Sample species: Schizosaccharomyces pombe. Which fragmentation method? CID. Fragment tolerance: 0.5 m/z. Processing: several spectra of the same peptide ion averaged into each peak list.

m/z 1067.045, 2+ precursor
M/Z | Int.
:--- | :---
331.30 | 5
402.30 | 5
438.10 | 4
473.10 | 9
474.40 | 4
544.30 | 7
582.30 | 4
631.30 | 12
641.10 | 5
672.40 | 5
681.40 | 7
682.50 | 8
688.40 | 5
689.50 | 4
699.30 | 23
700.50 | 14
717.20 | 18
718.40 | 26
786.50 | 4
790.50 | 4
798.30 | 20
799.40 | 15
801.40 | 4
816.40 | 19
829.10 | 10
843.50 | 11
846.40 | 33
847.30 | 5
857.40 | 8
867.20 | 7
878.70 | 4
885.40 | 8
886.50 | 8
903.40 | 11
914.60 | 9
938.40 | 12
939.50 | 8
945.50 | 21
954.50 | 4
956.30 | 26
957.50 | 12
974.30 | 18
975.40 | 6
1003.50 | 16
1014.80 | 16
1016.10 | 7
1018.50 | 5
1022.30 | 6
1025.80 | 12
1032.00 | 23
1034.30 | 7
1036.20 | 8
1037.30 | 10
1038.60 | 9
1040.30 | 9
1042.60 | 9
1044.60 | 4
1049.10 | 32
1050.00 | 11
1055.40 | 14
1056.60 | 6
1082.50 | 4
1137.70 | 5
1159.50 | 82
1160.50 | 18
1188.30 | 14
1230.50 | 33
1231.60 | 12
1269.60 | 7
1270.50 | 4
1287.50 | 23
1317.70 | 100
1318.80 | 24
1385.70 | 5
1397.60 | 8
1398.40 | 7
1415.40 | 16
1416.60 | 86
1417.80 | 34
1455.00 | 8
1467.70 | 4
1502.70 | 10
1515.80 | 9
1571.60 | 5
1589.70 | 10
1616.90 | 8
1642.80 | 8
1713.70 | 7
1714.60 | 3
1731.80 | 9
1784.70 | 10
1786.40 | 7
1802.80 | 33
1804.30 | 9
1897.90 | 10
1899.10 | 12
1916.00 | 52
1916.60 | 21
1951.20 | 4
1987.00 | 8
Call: DTWNTVVSAVDVQSSAAALAK
ID confidence: 0.99
Theoretical neutral mass: 2132.0750 Da | Share of listed intensity explained: 65% | Backbone bonds with an ion: 16 of 20 | Protein's organism: Schizosaccharomyces pombe | Residues the ladder does not order: D1-N4, V10-D11
Peaks accounted for:
ion	m/z
y14	1317.70
y15	1416.60
y12	1159.50
b19	1916.00
y9	846.40
b18	1802.80
y13	1230.50
b9-H2O	956.30
y8	718.40
y14 M+1	1318.80
b12	1287.50
b6-H2O	699.30
y10	945.50
b7-H2O	798.30
b7	816.40
b9	974.30
y12 M+1	1160.50
b6	717.20
b13	1415.40
b11	1188.30
b10-H2O	1055.40
y7	631.30
y13 M+1	1231.60
b19-H2O M+1	1899.10
b8	903.40
b14	1502.70
b15	1589.70
b18-H2O	1784.70
b19-H2O	1897.90
y5	473.10
b17	1731.80
y16	1515.80
b20	1987.00
b8-H2O	885.40
y17	1616.90
b16-H2O	1642.80
b13-H2O	1397.60
y6	544.30
b12-H2O	1269.60
b9 M+1	975.40
b10-H2O M+1	1056.60
y4	402.30
y3	331.30
y9 M+1	847.30
b15-H2O	1571.60